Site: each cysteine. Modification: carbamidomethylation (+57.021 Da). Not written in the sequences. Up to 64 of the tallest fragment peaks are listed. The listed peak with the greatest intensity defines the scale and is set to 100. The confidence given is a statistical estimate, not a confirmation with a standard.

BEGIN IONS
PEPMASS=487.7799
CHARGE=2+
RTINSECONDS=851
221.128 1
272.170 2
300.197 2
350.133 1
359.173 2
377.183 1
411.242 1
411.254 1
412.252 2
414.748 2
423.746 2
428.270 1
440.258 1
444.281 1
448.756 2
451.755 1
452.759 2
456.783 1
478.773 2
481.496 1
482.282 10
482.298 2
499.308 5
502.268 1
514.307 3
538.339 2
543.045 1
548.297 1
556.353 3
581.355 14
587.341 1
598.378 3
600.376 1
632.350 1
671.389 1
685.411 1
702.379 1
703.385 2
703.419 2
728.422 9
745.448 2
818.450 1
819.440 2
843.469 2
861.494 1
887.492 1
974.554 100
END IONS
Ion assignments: 272.170 = y(2); 428.270 = y(3); 499.308 = y(4); 598.378 = y(5); 745.448 = y(6); 423.746 = y(7)^2+; 377.183 = b(4); 703.385 = b(7); 411.242 = y(3)-NH3; 482.282 = y(4)-NH3; 581.355 = y(5)-NH3; 728.422 = y(6)-NH3; 414.748 = y(7)-H2O^2+; 359.173 = b(4)-H2O; 478.773 = p-H2O^2+; 974.554 = p
Assignment: AGTFVARPR
Est. probability: 99%
PTMs: none
Molecular formula: C43H71N15O11
Monoisotopic mass: 973.5457 Da
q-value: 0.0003

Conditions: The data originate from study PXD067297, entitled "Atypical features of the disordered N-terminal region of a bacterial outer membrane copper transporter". The sample comes from Caulobacter vibrioides NA1000. Sample conditions: strain: NA1000; medium: PYE. Proteins were cut into peptides with trypsin. The experiment used timsTOF Pro as its mass spectrometer.